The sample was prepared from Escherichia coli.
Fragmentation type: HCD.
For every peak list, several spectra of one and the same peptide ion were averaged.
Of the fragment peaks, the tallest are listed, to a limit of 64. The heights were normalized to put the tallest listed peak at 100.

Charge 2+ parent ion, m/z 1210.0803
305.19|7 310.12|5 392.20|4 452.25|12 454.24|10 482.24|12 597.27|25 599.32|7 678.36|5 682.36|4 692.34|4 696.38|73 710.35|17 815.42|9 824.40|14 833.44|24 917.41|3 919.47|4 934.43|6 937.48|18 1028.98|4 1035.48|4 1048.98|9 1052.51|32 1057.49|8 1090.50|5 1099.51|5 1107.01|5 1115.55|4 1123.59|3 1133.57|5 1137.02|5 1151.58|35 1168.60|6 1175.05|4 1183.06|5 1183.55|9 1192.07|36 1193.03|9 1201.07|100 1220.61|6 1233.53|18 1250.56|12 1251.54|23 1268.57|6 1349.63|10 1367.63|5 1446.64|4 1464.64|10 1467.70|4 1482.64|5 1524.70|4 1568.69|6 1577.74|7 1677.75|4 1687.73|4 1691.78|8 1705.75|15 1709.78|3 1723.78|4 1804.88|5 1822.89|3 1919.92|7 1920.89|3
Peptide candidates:
  STVGHDLNLDVCSKC[+14.0157]HPFFTGK: 99%
Intensity explained: 67%; Cleavages seen: 13 of 21; Protein: Large ribosomal subunit protein bL31 (rpmE, P0A7M9); Organism: Escherichia coli
Peak identities: y3 (305.19), GHD internal (310.12), PFF internal (392.20), y4 (452.25), a5 (454.24), b5 (482.24), b6 (597.27), y5 (599.32), y6-H2O (678.36), a7 (682.36), b7-H2O (692.34), y6 (696.38), b7 (710.35), y7-H2O (815.42), b8 (824.40), y7 (833.44), b9-H2O (919.47), b9 (937.48), y18-H2O 2+ (1028.98), b10-NH3 (1035.48), b19-H2O 2+ (1048.98), b10 (1052.51), y19-H2O 2+ (1057.49), b20-H2O 2+ (1099.51), a11 (1123.59), b11-H2O (1133.57), b21 2+ (1137.02), b11 (1151.58), p-H2O 2+ (1201.07), y15-H2O (1691.78), b16 (1723.78), y16-H2O (1804.88), y16 (1822.89), y17-H2O (1919.92), y17-NH3 (1920.89)